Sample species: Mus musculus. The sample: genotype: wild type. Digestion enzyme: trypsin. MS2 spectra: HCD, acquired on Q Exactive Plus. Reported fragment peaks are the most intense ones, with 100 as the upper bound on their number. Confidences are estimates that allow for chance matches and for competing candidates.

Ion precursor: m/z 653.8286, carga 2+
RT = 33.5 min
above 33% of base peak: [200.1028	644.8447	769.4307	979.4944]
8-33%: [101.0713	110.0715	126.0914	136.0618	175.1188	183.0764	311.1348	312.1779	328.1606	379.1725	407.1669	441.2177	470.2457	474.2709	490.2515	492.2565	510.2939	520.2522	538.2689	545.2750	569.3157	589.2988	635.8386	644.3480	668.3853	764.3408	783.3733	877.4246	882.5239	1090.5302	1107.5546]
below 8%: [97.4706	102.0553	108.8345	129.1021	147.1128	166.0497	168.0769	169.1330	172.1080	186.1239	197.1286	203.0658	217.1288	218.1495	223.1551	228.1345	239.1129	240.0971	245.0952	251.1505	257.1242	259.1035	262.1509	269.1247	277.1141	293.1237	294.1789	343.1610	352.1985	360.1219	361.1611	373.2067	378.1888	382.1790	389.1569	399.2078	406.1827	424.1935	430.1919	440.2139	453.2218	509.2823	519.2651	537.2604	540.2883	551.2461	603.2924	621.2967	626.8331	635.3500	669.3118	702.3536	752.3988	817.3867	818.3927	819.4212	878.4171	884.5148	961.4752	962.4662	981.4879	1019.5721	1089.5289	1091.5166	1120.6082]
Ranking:
1. AQQPVNEVEHR	near certain, 99%
Modified residues: none
Molecular formula: C54H87N19O19
Monoisotopic mass: 1305.6426 Da
Error: +0.1 ppm
Share of listed intensity explained: 40%
Cleavages seen: 7 of 10
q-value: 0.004
From protein: NADH dehydrogenase [ubiquinone] iron-sulfur protein 6, mitochondrial (Ndufs6, P52503)
Residues: 65-75
Observed mass: 1305.643 Da
Order not shown by the fragments: A1-Q2, P4-V5, N6-E7
Peak labels: Imm-Q at 101.07 | Imm-E at 102.06 | Imm-H at 110.07 | a2 at 172.11 | y1 at 175.12 | b2-NH3 at 183.08 | b2 at 200.10 | b3-NH3 at 311.13 | y2 at 312.18 | b3 at 328.16 | internal-VNE at 343.16 | y3-NH3 at 424.19 | internal-PVNE at 440.21 | y3 at 441.22 | y8²⁺ at 490.25 | y4 at 540.29 | y9-H2O²⁺ at 545.28 | b6-NH3 at 621.30 | y6 at 783.37 | y8-H2O at 961.48 | y8-NH3 at 962.47 | y8 at 979.49 | y9-NH3 at 1090.53 | y9 at 1107.55